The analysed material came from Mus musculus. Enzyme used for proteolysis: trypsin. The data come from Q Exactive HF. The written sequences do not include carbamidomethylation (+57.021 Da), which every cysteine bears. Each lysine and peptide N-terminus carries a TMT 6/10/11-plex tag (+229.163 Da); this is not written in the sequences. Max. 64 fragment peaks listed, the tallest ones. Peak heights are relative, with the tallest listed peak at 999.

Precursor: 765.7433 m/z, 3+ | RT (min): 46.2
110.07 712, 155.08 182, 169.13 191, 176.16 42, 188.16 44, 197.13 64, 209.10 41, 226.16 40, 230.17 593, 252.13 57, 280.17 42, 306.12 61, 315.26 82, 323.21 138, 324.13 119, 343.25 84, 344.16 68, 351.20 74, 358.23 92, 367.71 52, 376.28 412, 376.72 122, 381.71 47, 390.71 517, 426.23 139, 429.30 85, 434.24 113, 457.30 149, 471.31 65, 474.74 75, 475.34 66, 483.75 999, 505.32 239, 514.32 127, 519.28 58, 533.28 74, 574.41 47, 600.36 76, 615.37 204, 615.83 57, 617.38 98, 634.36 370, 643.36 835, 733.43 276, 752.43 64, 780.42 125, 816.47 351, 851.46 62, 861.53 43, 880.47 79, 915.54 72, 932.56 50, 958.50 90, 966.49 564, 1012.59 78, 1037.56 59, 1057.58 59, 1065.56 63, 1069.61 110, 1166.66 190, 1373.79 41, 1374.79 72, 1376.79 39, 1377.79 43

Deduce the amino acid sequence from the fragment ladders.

Precursor m/z 765.7433, charge 3+, neutral mass 2294.208 Da.

y ladder (C-terminus first), start = water + proton (19.018):
y1 376.28: +357.26 = K(+229.16)
y2 505.32: +129.04 = E
y3 634.36: +129.04 = E
y4 733.43: +99.07 = V
y5 880.47: +147.04 = M(+15.99)
From the last y ion up to MH+: 1414.75 = residues left unassigned

The b series goes from the N-terminus, and its starting value is a proton (1.007):
b ion 358.23: +357.22 = a gap (could be Q, or A + G, after taking off the terminal +229.16, in either order)
b ion 457.30: +99.07 = V
b ion 514.32: +57.02 = G
b ion 643.36: +129.04 = E
b ion 780.42: +137.06 = H
b ion 851.46: +71.04 = A
b ion 966.49: +115.03 = D
b ion 1065.56: +99.07 = V

b 1065.56 plus y 880.47 differs from the neutral mass plus two protons by 350.19 = residues left unassigned

These steps get as far as [357.22 Da]VGEHADV[350.19 Da]M[Oxidation]VEEK, leaving the gaps open.

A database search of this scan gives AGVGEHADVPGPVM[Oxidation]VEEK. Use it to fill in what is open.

357.22: [TMT6plex]-AG, 357.222 by calculation
350.19: PGPV, 350.195 by calculation
Total: 2294.198 Da calculated, 2294.208 Da from the precursor.

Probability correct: 0.99
Identified fragments: 110.07: H immonium | 155.08: int(PG) | 169.13: int(VP-CO) | 197.13: int(VP) | 209.10: int(HA) | 230.17: tag ion | 252.13: int(PGP) | 306.12: int(GEH-H2O) | 324.13: int(GEH) | 344.16: int(PVM[Oxidation]) | 351.20: int(VPGP) | 358.23: b2 | 376.28: y1 | 381.71: b6-H2O^2 | 390.71: b6^2 | 426.23: b7^2 | 429.30: a3 | 457.30: b3 | 474.74: b8-H2O^2 | 483.75: b8^2 | 505.32: y2 | 514.32: b4 | 533.28: b9^2 | 615.37: a5 | 615.83: y9^2 | 634.36: y3 | 643.36: b5 | 733.43: y4 | 752.43: a6 | 780.42: b6 | 816.47: y5-CH4SO | 851.46: b7 | 880.47: y5 | 915.54: y6-CH4SO | 966.49: b8 | 1012.59: y7-CH4SO | 1037.56: a9 | 1065.56: b9 | 1069.61: y8-CH4SO | 1166.66: y9-CH4SO
Probable second peptide in the scan: IQEAGTEVVK, 2+, precursor 766.46. Ions: 471.31: b2 | 475.34: y2 | 574.41: y3 | 600.36: b3 | 861.53: y6 | 932.56: y7 | 958.50: b7 | 1057.58: b8